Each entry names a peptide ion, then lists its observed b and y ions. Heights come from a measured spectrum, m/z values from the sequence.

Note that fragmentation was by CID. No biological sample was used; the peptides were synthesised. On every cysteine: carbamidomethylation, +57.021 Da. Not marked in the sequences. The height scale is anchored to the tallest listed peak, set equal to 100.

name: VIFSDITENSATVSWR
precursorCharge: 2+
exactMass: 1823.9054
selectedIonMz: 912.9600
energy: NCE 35
masses: [361.198, 447.260, 448.230, 547.299, 562.287, 575.778, 648.346, 675.371, 689.833, 719.383, 733.350, 776.419, 806.416, 863.426, 920.458, 1019.504, 1049.501, 1106.536, 1150.549, 1177.573, 1263.633, 1278.621, 1377.690, 1378.660, 1464.722, 1465.692, 1650.801]
heights: [9, 4, 100, 21, 9, 3, 36, 14, 1, 18, 6, 12, 31, 13, 19, 8, 21, 10, 38, 12, 12, 9, 29, 24, 6, 8, 3]
annotation: ["y2", "b4", "y3", "y4", "b5", "y10^2", "y5", "b6", "y12^2", "y6", "y13^2", "b7", "y7", "y15^2", "y8", "b9", "y9", "b10", "y10", "b11", "y11", "b12", "b13", "y12", "b14", "y13", "b15"]

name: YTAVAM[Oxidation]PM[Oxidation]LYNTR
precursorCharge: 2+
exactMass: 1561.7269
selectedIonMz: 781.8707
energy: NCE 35
masses: [276.167, 336.155, 390.210, 407.200, 435.224, 455.726, 506.261, 529.244, 553.273, 564.762, 614.297, 649.815, 653.296, 666.357, 700.339, 750.349, 813.392, 897.384, 910.445, 1010.469, 1057.480, 1128.518, 1173.532, 1227.586, 1287.575, 1298.623, 1388.622]
heights: [1, 4, 8, 9, 7, 1, 6, 3, 9, 3, 7, 15, 25, 3, 2, 28, 1, 2, 100, 5, 35, 53, 5, 6, 2, 3, 2]
annotation: ["y2", "b3", "y3", "y6^2", "b4", "y7^2", "b5", "y8^2", "y4", "y9^2", "y10^2", "y11^2", "b6", "y5", "y12^2", "b7", "y6", "b8", "y7", "b9", "y8", "y9", "b10", "y10", "b11", "y11", "b12"]

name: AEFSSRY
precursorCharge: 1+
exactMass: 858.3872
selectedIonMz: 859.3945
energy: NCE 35
masses: [338.182, 348.155, 425.214, 435.187, 512.246, 522.219, 659.315, 678.321]
heights: [1, 3, 4, 3, 2, 2, 100, 29]
annotation: ["y2", "b3", "y3", "b4", "y4", "b5", "y5", "b6"]